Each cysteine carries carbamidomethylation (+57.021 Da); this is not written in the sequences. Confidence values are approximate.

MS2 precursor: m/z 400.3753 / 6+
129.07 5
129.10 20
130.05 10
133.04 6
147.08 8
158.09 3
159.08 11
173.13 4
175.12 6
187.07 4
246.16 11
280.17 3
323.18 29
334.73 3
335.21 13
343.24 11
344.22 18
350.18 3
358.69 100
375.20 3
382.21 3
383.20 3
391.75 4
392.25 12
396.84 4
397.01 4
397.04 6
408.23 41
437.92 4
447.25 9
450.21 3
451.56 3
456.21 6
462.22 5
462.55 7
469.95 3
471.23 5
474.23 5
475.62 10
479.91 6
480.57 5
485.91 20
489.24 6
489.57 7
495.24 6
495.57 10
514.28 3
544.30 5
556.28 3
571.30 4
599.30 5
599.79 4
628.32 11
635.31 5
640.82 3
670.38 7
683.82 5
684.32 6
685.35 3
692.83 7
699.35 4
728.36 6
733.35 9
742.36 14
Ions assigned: 175.12 = y1, 246.16 = y2, 375.20 = y3, 323.18 = y6²⁺, 358.69 = y7²⁺, 408.23 = y8²⁺, 187.07 = b2, 692.83 = b12²⁺, 462.22 = b12³⁺, 742.36 = b13²⁺, 495.24 = b13³⁺, 158.09 = y1-NH3, 514.28 = y4-NH3, 571.30 = y5-NH3, 628.32 = y6-NH3, 699.35 = y7-NH3, 350.18 = y7-NH3²⁺, 683.82 = b12-H2O²⁺, 733.35 = b13-H2O²⁺, 159.08 = a2, 129.07 = internal AG, 133.04 = Imm-C(cam), 462.55 = b12³⁺ 13C, 684.32 = b12-H2O²⁺ 13C
Proposed peptide: DACKNERKHSASVVVAGGREAR
Chance of being right: 90%
Molecular formula: C96H165N37O33S | Source protein: AT-rich interactive domain-containing protein 4A isoform X2 (LOC113504862, A0A7E5WQX1) | Measured neutral mass: 2396.208 Da

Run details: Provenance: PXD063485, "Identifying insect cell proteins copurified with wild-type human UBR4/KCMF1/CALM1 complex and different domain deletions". The biological source of the sample is Trichoplusia ni. Experimental condition: strain: High Five cells; material: purified recombinant human UBR4/KCMF1/CALM1 complex with copurified insect proteins; extract: HisTrap affinity and size-exclusion purification. Protease used: Asp-N. Spectra were recorded on Orbitrap Exploris 480 using HCD fragmentation.